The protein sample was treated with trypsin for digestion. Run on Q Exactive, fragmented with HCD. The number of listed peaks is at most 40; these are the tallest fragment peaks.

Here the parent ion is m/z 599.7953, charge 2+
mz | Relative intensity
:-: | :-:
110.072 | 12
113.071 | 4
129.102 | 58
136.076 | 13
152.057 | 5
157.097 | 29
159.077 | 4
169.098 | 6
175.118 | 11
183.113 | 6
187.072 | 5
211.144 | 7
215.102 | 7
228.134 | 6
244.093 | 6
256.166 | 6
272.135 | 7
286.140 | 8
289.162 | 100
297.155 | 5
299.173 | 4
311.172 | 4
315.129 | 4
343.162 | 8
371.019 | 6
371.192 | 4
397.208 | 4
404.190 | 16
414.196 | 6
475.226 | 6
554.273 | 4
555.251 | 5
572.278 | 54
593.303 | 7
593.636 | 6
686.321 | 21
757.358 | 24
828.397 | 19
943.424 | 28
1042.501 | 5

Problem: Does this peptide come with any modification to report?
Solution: Yes, record deamidation on N10.

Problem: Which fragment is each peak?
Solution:
  175.12 y1 +R
  289.16 y2 +N
  404.19 y3 +N[+0.9840]
  475.23 y4 +A
  572.28 y5 +P
  686.32 y6 +N
  757.36 y7 +A
  828.40 y8 +A
  943.42 y9 +D
  1042.50 y10 +V
  157.10 b2 +GV
  256.17 b3 +V
  371.19 b4 +D
  272.14 y2-NH3
  555.25 y5-NH3
  129.10 a2
  159.08 int DA-CO
  169.10 int PA
  187.07 int DA
  215.10 int VD
  286.14 int VDA

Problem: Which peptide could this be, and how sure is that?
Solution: GVVDAANPAN[+0.9840]NR (99%)

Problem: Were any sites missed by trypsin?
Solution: No, none.

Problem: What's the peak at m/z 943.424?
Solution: For m/z 943.424, the assignment is y9: the last 9 residues (DAANPANNR), charge 1+.

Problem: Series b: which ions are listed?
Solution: b2, b3 and b4.